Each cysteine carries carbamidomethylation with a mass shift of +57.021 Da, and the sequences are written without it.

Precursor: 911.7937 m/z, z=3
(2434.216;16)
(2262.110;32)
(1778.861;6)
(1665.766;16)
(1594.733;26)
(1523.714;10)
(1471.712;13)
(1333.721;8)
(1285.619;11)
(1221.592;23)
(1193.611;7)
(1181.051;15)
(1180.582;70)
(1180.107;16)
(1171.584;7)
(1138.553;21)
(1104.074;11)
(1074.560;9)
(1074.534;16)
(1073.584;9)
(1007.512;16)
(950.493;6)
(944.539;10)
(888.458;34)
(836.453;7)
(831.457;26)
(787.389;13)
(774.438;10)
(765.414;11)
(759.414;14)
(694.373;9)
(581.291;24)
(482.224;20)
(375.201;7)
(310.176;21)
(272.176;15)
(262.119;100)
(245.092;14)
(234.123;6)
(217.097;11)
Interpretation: FNIPPVGTVAHEWFMGNAAIVGDYK 90%
Molecular formula: C128H185N31O34S
Precursor mass error: +6.3 ppm
Intensity explained: 45%
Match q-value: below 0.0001
Taxon: Sordaria macrospora
Residues the ladder does not order: F1-N2, P5-E12, G22-D23, Y24-K25
Peak labels: 310.176 -> y2 | 482.224 -> y4 | 581.291 -> y5 | 694.373 -> y6 | 765.414 -> y7 | 836.453 -> y8 | 950.493 -> y9 | 1007.512 -> y10 | 1138.553 -> y11 | 1285.619 -> y12 | 1471.712 -> y13 | 2262.110 -> y21 | 262.119 -> b2 | 375.201 -> b3 | 245.092 -> b2-NH3 | 234.123 -> a2

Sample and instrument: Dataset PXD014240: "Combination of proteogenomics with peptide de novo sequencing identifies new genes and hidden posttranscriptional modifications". Material from Sordaria macrospora was analysed. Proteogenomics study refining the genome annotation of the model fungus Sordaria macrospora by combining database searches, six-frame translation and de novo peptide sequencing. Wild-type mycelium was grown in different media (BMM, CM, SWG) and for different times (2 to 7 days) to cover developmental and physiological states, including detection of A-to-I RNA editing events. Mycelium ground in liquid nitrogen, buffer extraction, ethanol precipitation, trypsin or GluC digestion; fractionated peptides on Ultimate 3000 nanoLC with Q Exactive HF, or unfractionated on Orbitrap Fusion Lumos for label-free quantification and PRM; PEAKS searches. Recorded for this sample: strain: R19027 (wild type); genotype: wild type; genome: PRJNA391581; material: mycelium; time: 7 days; medium: BMM liquid medium; method: trypsin digestion, pH 8. The digestion used trypsin.